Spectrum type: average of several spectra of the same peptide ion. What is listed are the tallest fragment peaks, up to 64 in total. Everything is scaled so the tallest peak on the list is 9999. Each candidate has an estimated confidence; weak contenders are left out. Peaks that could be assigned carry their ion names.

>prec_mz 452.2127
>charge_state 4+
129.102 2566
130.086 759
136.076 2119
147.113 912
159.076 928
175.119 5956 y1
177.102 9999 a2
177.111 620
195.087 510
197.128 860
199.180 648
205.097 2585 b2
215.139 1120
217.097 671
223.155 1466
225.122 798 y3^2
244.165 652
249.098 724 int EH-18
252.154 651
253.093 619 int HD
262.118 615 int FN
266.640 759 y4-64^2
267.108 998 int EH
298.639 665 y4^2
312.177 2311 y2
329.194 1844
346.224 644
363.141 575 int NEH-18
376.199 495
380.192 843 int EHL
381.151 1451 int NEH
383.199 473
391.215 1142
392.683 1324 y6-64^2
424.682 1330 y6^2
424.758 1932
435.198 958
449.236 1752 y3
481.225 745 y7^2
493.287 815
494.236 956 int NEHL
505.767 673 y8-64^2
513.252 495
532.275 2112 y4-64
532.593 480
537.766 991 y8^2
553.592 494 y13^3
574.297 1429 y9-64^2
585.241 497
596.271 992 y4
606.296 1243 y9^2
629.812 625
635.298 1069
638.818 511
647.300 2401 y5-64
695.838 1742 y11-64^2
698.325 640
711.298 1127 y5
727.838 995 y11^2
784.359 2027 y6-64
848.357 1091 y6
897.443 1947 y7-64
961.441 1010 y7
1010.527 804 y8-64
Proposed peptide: FGFNEHLLHDM[Oxidation]HHR
How sure: 0.99
Calculated mass: 1804.8216 Da; Matched intensity: 67%; From protein: Starvation-sensing protein RspA (rspA, P38104); Protein positions: 203-216; Taxon: Escherichia coli

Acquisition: The biological material was derived from Escherichia coli. MS2 fragmentation method: HCD.